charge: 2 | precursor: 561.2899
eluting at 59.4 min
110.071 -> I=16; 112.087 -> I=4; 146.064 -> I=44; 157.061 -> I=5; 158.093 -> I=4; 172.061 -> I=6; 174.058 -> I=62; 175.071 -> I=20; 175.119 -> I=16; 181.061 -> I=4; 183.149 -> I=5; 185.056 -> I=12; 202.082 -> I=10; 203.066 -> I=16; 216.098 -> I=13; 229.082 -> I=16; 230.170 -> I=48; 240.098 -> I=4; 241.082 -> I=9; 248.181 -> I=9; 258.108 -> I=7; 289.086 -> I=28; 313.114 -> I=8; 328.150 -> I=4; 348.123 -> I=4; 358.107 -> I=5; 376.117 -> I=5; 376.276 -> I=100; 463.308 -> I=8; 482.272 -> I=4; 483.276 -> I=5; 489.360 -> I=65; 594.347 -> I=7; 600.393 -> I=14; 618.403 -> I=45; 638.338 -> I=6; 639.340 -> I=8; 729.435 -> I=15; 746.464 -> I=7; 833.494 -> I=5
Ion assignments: a1 (146.064), b1 (174.058), int(DS-CO) (175.071), int(DS-H2O) (185.056), int(DS) (203.066), int(SQ) (216.098), intact tag (230.170), int(QE-H2O) (240.098), int(QE) (258.108), b2 (289.086), a3 (348.123), b3-H2O (358.107), b3 (376.117), y1 (376.276), y2 (489.360), y3-H2O (600.393), y3 (618.403), y4-NH3 (729.435), y4 (746.464), y5 (833.494)
ID: (ac)-MDSQELK(tmt) (high, 99%)
Modified residues: acetylation on the N-terminus and a TMT 6/10/11-plex tag on K7
Molecular formula: C44[13C]4H81N10[15N]O17S
Mass error: +1.4 ppm
Share of listed intensity explained: 77%
Bonds covered: 6 of 6
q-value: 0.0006
Protein's organism: Homo sapiens

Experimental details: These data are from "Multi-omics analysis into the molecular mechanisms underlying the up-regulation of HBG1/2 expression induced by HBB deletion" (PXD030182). Derived from Homo sapiens. Recorded for this sample: strain: HUDEP2; material: cells; mixed conditions: wild type and HBB knockout. Digestion enzyme: trypsin. Acquisition details: instrument LTQ Orbitrap, fragmentation HCD.